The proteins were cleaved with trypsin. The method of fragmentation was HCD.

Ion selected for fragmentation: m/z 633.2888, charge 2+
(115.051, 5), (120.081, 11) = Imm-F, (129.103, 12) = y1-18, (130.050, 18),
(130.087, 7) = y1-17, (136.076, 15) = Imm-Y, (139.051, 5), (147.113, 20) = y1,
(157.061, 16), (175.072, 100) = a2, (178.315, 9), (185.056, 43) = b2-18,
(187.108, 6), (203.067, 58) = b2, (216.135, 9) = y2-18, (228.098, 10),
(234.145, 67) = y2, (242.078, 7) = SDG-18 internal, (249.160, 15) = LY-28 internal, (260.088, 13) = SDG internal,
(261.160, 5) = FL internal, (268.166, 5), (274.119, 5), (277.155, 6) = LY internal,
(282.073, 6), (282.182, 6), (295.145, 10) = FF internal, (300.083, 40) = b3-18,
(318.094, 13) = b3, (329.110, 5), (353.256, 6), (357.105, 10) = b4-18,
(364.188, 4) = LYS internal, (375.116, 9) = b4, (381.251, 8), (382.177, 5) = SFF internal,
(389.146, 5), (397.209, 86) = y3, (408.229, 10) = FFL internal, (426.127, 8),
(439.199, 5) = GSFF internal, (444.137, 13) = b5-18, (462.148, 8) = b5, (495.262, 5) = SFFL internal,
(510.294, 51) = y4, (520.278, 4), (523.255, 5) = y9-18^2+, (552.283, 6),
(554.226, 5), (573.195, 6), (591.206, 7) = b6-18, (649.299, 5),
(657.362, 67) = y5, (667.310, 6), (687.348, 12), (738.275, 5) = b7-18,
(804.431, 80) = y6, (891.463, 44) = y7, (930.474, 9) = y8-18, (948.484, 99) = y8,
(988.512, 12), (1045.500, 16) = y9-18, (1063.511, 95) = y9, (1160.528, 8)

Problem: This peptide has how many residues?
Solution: 11 residues in total.

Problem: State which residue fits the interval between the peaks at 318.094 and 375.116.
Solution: The distance between the peaks is 57.022, which fits the residue mass of glycine (G), 57.021.

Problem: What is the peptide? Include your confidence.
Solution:
  DSDGSFFLYSK 99%

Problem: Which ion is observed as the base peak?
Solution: m/z 175.072 = a2; the first 2 residues (DS), charge 1+, minus CO.

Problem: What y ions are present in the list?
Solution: y1, y2, y3, y4, y5, y6, y7, y8 and y9.

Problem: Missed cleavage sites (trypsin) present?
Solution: There are none.

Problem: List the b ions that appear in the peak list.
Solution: b2, b3, b4 and b5.